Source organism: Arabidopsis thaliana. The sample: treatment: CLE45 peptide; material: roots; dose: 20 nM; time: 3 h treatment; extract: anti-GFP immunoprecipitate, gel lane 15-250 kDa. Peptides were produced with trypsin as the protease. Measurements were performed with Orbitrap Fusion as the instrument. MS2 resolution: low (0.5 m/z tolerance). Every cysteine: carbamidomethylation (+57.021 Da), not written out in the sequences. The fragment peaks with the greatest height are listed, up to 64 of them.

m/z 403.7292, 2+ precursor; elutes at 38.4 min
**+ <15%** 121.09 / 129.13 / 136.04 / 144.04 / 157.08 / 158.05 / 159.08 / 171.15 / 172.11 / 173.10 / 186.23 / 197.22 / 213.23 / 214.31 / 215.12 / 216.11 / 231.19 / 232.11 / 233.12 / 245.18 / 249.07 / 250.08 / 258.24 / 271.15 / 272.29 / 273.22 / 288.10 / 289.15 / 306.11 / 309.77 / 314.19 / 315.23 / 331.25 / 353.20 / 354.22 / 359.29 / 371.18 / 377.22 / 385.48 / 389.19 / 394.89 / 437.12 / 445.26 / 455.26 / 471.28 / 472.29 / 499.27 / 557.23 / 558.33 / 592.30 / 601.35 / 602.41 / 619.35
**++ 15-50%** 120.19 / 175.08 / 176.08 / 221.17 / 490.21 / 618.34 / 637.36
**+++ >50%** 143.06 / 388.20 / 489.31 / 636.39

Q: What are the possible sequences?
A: GIFTGVGR, probability 99%

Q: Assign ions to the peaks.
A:
120.19	imm. F
143.06	a2
158.05	y1-NH3
171.15	b2
175.08	y1
215.12	y2-NH3
232.11	y2
314.19	y3-NH3
331.25	y3
388.20	y4
389.19	y4 13C
471.28	y5-H2O
472.29	y5-NH3
489.31	y5
490.21	y5 13C
618.34	y6-H2O
636.39	y6
637.36	y6 13C

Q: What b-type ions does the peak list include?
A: b2.